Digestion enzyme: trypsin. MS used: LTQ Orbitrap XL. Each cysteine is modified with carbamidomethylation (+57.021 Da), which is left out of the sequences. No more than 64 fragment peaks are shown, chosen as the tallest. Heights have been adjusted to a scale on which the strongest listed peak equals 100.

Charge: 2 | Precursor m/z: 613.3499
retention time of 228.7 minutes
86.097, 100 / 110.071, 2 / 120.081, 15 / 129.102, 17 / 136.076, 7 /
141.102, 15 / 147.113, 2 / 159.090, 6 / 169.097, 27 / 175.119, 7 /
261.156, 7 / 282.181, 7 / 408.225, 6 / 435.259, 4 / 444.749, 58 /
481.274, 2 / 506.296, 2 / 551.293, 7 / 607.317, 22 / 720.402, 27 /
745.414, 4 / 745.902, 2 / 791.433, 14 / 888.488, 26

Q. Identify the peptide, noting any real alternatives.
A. [-17.0265]-QLLPALAQFNK
Certainty: 0.99

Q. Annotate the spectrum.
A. y1+ 147.113, y2+ 261.156, y3+ 408.225, y5+ 607.317, y6+ 720.402, y7+ 791.433, y8+ 888.488, y8++ 444.749, b4+ 435.259, b5+ 506.296, y1-H2O+ 129.102, internal PA-CO 141.102, internal PA 169.097, internal LPA 282.181, internal PALAQ 481.274, immonium L/I 86.097, immonium F 120.081

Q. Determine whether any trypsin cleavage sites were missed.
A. None present.